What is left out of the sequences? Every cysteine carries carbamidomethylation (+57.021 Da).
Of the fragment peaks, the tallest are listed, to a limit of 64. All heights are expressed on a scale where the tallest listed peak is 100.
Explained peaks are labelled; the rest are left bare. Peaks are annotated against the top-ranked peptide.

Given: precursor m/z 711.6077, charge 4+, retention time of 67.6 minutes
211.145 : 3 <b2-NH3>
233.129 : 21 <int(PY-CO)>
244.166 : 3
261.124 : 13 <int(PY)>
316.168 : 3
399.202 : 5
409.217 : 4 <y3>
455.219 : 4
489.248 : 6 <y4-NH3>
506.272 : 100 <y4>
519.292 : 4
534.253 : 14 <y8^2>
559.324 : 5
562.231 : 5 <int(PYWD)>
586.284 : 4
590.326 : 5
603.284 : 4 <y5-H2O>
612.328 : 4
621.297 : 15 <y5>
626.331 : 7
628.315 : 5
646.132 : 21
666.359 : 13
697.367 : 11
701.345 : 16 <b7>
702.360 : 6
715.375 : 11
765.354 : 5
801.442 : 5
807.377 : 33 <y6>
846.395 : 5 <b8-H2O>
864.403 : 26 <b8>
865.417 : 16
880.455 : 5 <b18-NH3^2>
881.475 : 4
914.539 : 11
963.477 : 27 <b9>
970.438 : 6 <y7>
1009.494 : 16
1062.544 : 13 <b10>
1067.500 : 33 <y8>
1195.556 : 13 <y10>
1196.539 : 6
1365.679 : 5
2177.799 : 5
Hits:
  VKDSN[+0.9840]GVYVVPAFTGLGAPYWDPYAR [medium, 80%]
Neutral mass: 2842.402 Da

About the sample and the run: Protein cleavage by trypsin. Instrument: Q Exactive HF (fragmentation by HCD).